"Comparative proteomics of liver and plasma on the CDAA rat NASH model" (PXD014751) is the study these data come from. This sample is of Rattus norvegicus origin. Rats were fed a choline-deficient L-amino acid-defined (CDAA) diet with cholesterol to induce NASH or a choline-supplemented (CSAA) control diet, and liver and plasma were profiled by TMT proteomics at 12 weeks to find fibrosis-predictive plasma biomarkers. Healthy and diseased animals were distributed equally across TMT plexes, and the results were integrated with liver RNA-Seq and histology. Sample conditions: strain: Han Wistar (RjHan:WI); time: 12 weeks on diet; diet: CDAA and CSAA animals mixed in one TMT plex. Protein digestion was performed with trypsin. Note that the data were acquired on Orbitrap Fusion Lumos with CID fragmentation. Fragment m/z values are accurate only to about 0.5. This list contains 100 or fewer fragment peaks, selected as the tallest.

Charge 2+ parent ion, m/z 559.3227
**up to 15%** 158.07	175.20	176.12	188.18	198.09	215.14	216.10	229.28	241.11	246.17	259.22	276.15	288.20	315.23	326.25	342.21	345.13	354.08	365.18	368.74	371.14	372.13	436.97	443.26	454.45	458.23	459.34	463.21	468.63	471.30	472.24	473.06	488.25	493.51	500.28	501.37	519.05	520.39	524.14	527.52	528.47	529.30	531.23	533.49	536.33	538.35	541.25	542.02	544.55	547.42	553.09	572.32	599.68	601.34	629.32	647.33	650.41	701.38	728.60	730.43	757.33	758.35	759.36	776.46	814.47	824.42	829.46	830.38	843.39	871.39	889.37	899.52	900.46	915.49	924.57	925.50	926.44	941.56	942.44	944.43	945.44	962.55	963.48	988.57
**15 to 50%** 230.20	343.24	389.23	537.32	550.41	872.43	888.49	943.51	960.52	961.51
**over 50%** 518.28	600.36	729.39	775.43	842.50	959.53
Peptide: (tmt)-IQEEITR, probability 0.65; alternatively (tmt)-IQEELTR, probability 0.20; alternatively (tmt)-LQEELTR, probability 0.10
I/L variants: identical fragment masses.
Neutral mass: 1116.631 Da
Explained peaks for the leading candidate:
175.20 y1 +R
276.15 y2 +T
389.23 y3 +I
518.28 y4 +E
647.33 y5 +E
775.43 y6 +Q
343.24 b1 +(tmt)-I
471.30 b2 +Q
600.36 b3 +E
729.39 b4 +E
842.50 b5 +I
943.51 b6 +T
259.22 y2-NH3
372.13 y3-NH3
500.28 y4-H2O
757.33 y6-H2O
824.42 b5-H2O
925.50 b6-H2O
315.23 a1
572.32 a3
701.38 a4
814.47 a5
915.49 a6
550.41 precursor-H2O++
601.34 b3 isotope
730.43 b4 isotope
776.46 y6 isotope
843.39 b5 isotope
944.43 b6 isotope